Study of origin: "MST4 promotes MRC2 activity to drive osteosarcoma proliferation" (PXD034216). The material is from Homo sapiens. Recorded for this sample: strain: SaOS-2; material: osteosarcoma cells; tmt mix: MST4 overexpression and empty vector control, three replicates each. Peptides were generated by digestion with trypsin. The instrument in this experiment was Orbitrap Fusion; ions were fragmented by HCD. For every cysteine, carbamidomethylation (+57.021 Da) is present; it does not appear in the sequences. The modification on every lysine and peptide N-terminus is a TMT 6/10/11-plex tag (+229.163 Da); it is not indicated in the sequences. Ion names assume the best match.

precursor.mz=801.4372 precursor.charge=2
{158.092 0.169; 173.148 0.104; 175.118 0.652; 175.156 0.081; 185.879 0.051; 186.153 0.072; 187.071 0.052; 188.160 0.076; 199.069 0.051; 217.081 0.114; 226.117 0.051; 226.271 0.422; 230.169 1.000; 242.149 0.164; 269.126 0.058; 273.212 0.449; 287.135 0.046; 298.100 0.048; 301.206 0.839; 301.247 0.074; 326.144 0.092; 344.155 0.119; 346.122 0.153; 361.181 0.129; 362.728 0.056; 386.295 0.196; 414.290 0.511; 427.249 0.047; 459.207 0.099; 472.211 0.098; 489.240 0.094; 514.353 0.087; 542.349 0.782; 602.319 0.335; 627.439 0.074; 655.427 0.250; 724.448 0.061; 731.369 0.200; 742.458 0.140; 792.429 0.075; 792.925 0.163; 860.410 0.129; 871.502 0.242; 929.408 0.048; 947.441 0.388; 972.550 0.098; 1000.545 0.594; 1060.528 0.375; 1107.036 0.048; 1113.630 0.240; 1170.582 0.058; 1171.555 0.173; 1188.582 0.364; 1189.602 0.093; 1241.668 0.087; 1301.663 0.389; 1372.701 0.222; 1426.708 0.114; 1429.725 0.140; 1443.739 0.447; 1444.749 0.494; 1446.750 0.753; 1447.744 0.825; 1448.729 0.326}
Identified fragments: 175.118 -> y1 +R | 361.181 -> y3 +GE | 489.240 -> y4 +Q | 602.319 -> y5 +I | 731.369 -> y6 +E | 860.410 -> y7 +E | 947.441 -> y8 +S | 1060.528 -> y9 +I | 1188.582 -> y10 +Q | 1301.663 -> y11 +L | 301.206 -> b1 +A | 414.290 -> b2 +L | 542.349 -> b3 +Q | 655.427 -> b4 +I | 742.458 -> b5 +S | 871.502 -> b6 +E | 1000.545 -> b7 +E | 1113.630 -> b8 +I | 158.092 -> y1-NH3 | 287.135 -> y2-NH3 | 344.155 -> y3-NH3 | 472.211 -> y4-NH3 | 1170.582 -> y10-H2O | 1171.555 -> y10-NH3 | 724.448 -> b5-H2O | 273.212 -> a1 | 386.295 -> a2 | 514.353 -> a3 | 627.439 -> a4 | 972.550 -> a7 | 792.429 -> p-H2O++ | 792.925 -> p-NH3++ | 187.071 -> int. GE | 199.069 -> int. SE-H2O | 217.081 -> int. SE | 242.149 -> int. LQ | 346.122 -> int. SEE | 459.207 -> int. ISEE | 230.169 -> tag ion
Peptide matches: {"ALQISEEIQGER": "99%"}
Elemental formula: C65[13C]4H117N18[15N]O24 | Precursor error: -1.6 ppm | Explained intensity: 68% | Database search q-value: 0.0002 | From protein: Tetratricopeptide repeat protein 19, mitochondrial (TTC19, Q6DKK2) | Organism: Homo sapiens | Observed mass: 1600.860 Da